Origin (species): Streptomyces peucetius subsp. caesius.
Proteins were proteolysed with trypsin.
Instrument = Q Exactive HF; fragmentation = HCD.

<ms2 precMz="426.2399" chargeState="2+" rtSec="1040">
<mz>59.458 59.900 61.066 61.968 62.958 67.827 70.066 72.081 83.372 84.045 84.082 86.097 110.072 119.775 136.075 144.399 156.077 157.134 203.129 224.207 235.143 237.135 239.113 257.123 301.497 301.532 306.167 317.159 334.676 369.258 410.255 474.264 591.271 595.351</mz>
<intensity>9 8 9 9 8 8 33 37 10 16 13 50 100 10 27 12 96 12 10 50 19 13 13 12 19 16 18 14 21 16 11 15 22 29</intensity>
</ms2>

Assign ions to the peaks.
156.077 = y1; 257.123 = y2; 369.258 = b3; 595.351 = b5; 239.113 = y2-H2O; 70.066 = imm P; 72.081 = imm V; 84.045 = imm E-H2O; 86.097 = imm L/I; 110.072 = imm H

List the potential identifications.
1. VLRPETH (prob. 90%)